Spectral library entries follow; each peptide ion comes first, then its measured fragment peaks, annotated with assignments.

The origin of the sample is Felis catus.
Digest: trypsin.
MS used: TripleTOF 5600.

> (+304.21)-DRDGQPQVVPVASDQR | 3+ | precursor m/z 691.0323
-----
143.109: 5%
158.084: 6%
160.089: 11%
162.095: 8%
163.098: 8%
169.133: 16%
175.119: 12% (y1)
197.126: 8%
201.186: 7%
226.117: 17%
268.164: 8% (int(PVA))
285.170: 6% (y2-H2O)
286.145: 6%
303.179: 95% (y2)
325.189: 9% (int(PQV))
362.229: 8%
420.229: 7%
433.272: 12%
470.225: 13% (int(PVASD))
505.248: 5%
551.809: 6%
576.277: 13% (y5)
586.815: 12%
675.345: 12% (y6)
754.356: 7%
765.409: 6%
772.381: 35%
772.399: 6% (y7)
772.403: 87%
772.434: 11%
816.412: 7%
848.444: 9%
848.465: 12%
852.485: 7%
859.432: 17% (b5-NH3)
871.439: 11%
871.460: 6% (y8)
871.491: 14%
876.397: 6%
876.431: 35%
876.455: 22% (b5)
876.471: 15%
884.961: 6% (b14(2+))
970.498: 6%
970.567: 9%
973.509: 17% (b6)
990.534: 12%
1073.547: 9%
1073.568: 30% (a7)
1098.600: 5% (y10)
1101.535: 9%
1101.557: 100% (b7)
1102.579: 5%
1155.586: 7%
1172.621: 16%
1172.675: 7%
1195.638: 6% (y11)
1200.608: 31% (b8)
1200.648: 32%
1254.665: 5%
1271.651: 8%
1271.716: 9%
1299.675: 6%
1299.698: 17% (b9)
-----
Chance of being right: 99%

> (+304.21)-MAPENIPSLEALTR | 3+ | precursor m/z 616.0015
-----
136.075: 16%
139.087: 8%
141.092: 7%
143.097: 8%
143.108: 12%
145.104: 16%
147.107: 8%
149.115: 9%
157.097: 8%
158.092: 10% (y1-NH3)
161.110: 7%
175.119: 38% (y1)
201.183: 22%
203.184: 12%
205.189: 10%
219.194: 18%
221.191: 7%
259.180: 8%
304.222: 7%
305.159: 11%
305.210: 21%
322.187: 100%
376.240: 12%
390.299: 10%
418.291: 61%
436.246: 26% (b1)
437.210: 9%
451.315: 34%
460.289: 8% (y4)
489.328: 10%
503.258: 14%
507.276: 17%
507.293: 14% (b2)
560.370: 7%
567.328: 8%
579.319: 19%
650.364: 20%
652.380: 9%
652.407: 8%
699.320: 9%
721.387: 12%
721.412: 12%
736.374: 16%
774.453: 9%
789.392: 10%
789.426: 11%
789.450: 13% (y7)
807.416: 8%
812.393: 25%
845.480: 8%
847.430: 22% (b5)
886.492: 28% (y8)
886.528: 19%
891.503: 17%
908.495: 17%
916.531: 7%
924.484: 12%
925.451: 9%
925.476: 25%
1009.516: 8%
1011.480: 13%
1011.505: 11%
1227.736: 7%
1228.673: 39%
-----
Chance of being right: 99%

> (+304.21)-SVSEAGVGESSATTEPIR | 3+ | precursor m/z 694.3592
-----
129.107: 14%
136.078: 25%
149.118: 17%
157.102: 37%
158.077: 17%
159.098: 16%
160.087: 23%
162.095: 31%
163.097: 25%
175.118: 60% (y1)
187.072: 23% (int(GE))
201.179: 14%
217.085: 14%
258.119: 17%
262.148: 14%
305.206: 35%
314.129: 11%
368.221: 17%
374.233: 17%
385.256: 45% (y3)
392.240: 31% (b1)
420.241: 11%
451.326: 17%
473.300: 28% (b2-H2O)
491.307: 25% (b2)
513.252: 11%
514.305: 17% (y4)
524.240: 11%
578.329: 11%
615.352: 38% (y5)
635.316: 17%
672.373: 14%
679.358: 18%
689.364: 16% (b4-H2O)
706.401: 17%
707.356: 17%
707.389: 29% (b4)
716.393: 41% (y6)
725.398: 11%
778.415: 31% (b5)
787.429: 23% (y7)
789.376: 18%
818.429: 12%
835.437: 100% (b6)
835.466: 37%
846.408: 12%
855.441: 14%
856.469: 17% (y8-H2O)
874.456: 40% (y8)
875.490: 16%
876.453: 17%
906.495: 14%
934.495: 17%
959.488: 16%
961.504: 53% (y9)
973.495: 14%
991.504: 14%
1065.461: 12%
1083.479: 23%
1084.521: 24%
1129.545: 20% (y11-H2O)
1147.575: 43% (y11)
1246.626: 12% (y12)
1387.675: 48%
-----
Chance of being right: 99%

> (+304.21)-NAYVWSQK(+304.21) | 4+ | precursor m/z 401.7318
-----
101.071: 7% (imm(Q))
110.072: 7%
127.089: 9%
129.102: 8%
130.065: 26%
130.086: 8%
132.081: 11%
136.076: 100% (imm(Y))
139.087: 12%
141.093: 10%
143.105: 26%
145.105: 21%
147.111: 15%
149.117: 10%
157.099: 7%
158.080: 14%
159.092: 51% (imm(W))
159.107: 8%
160.088: 11%
162.094: 12%
163.097: 17%
170.056: 7%
171.075: 7%
181.061: 7%
183.147: 8%
188.106: 5%
188.150: 9%
192.159: 6%
198.087: 6%
201.182: 37%
203.182: 27%
205.190: 24%
216.113: 6%
219.192: 24%
221.193: 12%
223.204: 8%
235.139: 6%
292.125: 6%
304.223: 8%
305.208: 83%
362.231: 29%
375.241: 6%
392.239: 5%
419.236: 7%
419.253: 48% (b1)
451.310: 41% (y1)
451.326: 26%
462.295: 9% (a2)
468.264: 10%
468.282: 14%
490.289: 26% (b2)
490.308: 9%
508.338: 6%
562.344: 13% (y2-NH3)
579.357: 6%
608.331: 12%
614.381: 13%
625.361: 6% (a3)
653.341: 10%
653.367: 8% (b3)
665.348: 7%
666.405: 9% (y3)
752.425: 6% (b4)
779.411: 7%
-----
Chance of being right: 98%